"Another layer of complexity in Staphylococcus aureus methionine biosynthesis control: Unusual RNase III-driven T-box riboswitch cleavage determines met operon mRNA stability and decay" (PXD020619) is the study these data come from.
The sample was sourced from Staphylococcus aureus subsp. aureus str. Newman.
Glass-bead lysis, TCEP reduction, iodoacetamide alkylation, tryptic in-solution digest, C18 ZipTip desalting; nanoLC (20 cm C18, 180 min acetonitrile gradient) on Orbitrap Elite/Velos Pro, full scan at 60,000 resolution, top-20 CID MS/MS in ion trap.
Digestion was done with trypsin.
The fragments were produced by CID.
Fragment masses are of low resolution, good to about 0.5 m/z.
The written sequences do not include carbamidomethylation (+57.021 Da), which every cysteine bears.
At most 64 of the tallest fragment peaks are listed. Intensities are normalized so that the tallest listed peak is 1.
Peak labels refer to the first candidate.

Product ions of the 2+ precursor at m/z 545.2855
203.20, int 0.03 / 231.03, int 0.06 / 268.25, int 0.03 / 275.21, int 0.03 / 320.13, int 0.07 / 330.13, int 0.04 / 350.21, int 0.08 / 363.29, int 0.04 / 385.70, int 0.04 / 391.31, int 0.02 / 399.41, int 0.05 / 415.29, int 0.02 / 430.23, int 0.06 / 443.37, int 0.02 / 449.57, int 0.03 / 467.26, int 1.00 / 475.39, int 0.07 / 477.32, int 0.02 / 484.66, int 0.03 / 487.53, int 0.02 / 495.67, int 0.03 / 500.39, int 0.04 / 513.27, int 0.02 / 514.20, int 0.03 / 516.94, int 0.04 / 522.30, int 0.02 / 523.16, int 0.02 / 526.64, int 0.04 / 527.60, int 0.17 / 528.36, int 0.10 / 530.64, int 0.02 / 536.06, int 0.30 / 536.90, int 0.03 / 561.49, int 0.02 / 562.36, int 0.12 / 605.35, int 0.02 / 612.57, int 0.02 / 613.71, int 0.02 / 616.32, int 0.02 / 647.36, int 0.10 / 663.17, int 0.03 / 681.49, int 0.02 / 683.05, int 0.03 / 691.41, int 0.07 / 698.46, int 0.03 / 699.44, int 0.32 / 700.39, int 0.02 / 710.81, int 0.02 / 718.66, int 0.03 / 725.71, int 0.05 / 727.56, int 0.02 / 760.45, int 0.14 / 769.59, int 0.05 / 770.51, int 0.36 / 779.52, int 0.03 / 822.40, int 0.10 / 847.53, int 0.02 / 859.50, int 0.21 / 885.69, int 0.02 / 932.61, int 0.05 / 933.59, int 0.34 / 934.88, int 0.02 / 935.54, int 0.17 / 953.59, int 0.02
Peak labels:
y2 +LK(+8) 268.25
y3 +M 399.41
y4 +Y 562.36
y5 +H 699.44
y5++ 350.21
y6 +A 770.51
y7 +Y 933.59
y7++ 467.26
y8++ +V 516.94
b3 +GVY 320.13
b4 +A 391.31
b5 +H 528.36
b6 +Y 691.41
b7 +M 822.40
b8 +L 935.54
a4 363.29
a5 500.39
precursor-H2O++ 536.06
y5 iso1 700.39
Best candidate: GVYAHYMLK(+8) [secure, 99%]
Mods: a heavy SILAC label on K9 | Theoretical neutral mass: 1088.5568 Da | Share of listed intensity explained: 65% | Bonds covered: 8 of 8 | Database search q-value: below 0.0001 | Source protein: Glutamine--fructose-6-phosphate aminotransferase [isomerizing] (glmS, P64227) | Location: 247-255 | Species: Staphylococcus aureus | Residues the ladder does not order: none